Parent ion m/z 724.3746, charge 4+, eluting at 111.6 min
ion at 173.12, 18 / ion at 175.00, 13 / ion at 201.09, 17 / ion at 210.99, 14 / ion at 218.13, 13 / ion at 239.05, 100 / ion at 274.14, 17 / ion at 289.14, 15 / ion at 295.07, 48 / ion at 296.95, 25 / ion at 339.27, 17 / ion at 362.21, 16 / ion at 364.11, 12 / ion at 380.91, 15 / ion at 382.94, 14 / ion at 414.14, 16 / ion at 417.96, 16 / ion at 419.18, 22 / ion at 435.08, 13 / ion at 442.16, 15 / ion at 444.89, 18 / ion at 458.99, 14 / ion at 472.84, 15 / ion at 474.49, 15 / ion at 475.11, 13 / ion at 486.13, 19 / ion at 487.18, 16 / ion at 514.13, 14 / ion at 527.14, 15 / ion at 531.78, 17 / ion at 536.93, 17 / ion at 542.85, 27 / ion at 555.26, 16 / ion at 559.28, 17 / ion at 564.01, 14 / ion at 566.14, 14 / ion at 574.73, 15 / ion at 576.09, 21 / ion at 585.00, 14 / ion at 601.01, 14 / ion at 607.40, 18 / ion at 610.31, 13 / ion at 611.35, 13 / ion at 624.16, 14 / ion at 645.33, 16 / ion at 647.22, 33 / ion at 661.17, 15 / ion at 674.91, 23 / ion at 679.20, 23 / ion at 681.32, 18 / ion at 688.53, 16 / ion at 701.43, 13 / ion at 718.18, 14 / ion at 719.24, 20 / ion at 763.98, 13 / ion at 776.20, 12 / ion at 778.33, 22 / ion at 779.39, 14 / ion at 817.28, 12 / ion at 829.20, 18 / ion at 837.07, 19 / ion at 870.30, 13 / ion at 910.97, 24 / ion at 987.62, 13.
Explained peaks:
173.12 a2
218.13 y2
239.05 b4++
289.14 y3
417.96 y4
564.01 b5
576.09 y6
647.22 y7
718.18 y8
776.20 b7
817.28 y9
Assignment: LSM(ox)ESVLVTVTATM(diox)THGSALVAAGTEAAK
ID confidence: 0.35
Observed mass: 2893.469 Da

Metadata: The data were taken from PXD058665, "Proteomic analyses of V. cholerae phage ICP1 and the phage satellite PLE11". Species listed for the study: Vibrio cholerae O1 biovar El Tor str. N16961 and Vibrio phage ICP1_2006_E. Experimental condition: strain: ICP1_2006_Dha_E deltaCRISPR deltacas2-3; material: purified ICP1 virions; genotype: PLE-negative host; treatment: infection with ICP1_2006_Dha_E deltaCRISPR deltacas2-3 at MOI 2.5. Proteolytic enzyme: trypsin. MS instrument: Orbitrap Fusion Lumos | fragmentation: HCD. Low-resolution MS/MS; allow 0.5 m/z on fragment masses.